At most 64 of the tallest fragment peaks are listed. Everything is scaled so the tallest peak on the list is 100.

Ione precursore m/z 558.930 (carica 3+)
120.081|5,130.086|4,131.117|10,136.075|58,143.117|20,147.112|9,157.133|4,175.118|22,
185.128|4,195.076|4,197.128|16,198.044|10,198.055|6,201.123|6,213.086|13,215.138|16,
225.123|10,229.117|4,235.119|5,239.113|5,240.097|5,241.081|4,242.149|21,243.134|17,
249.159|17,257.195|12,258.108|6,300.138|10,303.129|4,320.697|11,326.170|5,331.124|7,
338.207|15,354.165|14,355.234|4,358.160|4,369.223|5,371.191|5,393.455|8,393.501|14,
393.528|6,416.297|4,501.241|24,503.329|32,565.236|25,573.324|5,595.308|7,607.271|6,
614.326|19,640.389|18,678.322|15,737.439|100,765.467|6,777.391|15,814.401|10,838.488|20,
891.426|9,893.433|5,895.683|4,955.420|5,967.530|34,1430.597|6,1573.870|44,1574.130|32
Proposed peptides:
#1 IYSDGAINYLEM(ox)NR, probability 0.90
Formula: C72H111N19O25S; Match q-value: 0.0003; Protein's organism: Schistosoma mansoni; Observed mass: 1673.768 Da; Residues the ladder does not order: I1-A6, N8-Y9, E11-N13
Ions assigned:
  136.075 imm. Y
  175.118 y1
  249.159 a2
  501.241 y4-CH4SO
  565.236 y4
  607.271 b6
  614.326 y5-CH4SO
  678.322 y5
  777.391 y6-CH4SO
  891.426 y7-CH4SO
  955.420 y7

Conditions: Sample from Schistosoma mansoni. Experimental condition: material: esophageal fragment of adult worm; time: adult, 45 days after mouse infection. For digestion, trypsin was used. Spectra were acquired on Q Exactive HF.